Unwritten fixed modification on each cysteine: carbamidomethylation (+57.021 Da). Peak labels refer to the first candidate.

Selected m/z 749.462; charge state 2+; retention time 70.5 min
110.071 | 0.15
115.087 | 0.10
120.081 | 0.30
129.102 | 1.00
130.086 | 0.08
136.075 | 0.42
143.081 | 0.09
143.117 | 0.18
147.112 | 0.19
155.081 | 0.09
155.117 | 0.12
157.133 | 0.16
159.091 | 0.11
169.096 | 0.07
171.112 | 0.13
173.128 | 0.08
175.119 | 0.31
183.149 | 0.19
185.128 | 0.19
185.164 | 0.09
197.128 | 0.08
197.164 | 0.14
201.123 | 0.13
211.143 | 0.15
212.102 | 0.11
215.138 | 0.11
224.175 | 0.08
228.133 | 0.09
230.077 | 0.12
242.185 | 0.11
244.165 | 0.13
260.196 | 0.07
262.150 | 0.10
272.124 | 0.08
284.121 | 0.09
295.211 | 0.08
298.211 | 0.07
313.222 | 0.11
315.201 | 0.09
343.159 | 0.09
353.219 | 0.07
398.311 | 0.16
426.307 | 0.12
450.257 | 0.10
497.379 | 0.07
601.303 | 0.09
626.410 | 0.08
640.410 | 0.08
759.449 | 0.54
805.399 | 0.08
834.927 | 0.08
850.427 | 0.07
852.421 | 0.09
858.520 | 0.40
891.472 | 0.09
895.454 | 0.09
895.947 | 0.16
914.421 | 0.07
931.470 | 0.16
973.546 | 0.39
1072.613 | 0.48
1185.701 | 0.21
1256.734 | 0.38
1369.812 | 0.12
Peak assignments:
* 120.081 = immonium F
* 175.119 = y1
* 224.175 = b2-H2O
* 242.185 = b2
* 295.211 = b3-H2O
* 298.211 = int(LAI)
* 313.222 = b3
* 398.311 = a4
* 426.307 = b4
* 759.449 = y6
* 858.520 = y7
* 973.546 = y8
* 1072.613 = y9
* 1185.701 = y10
* 1256.734 = y11
* 1369.812 = y12
Likeliest peptide: KLAIVDVPFLLNR - 0.99
Monoisotopic mass: 1496.9079 Da; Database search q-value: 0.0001; Neutral mass: 1496.909 Da; Order not fixed by the main ion series: P8-N12

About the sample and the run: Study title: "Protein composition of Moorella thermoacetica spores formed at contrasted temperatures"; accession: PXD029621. Source organism: Moorella thermoacetica ATCC 39073. Conditions of this sample: strain: ATCC 39073; material: spores; treatment: sporulation at 55 °C; medium: meat liver agar; extract: total spore protein extract. The digest was prepared with trypsin. Data were collected with HCD fragmentation on Exactive Plus.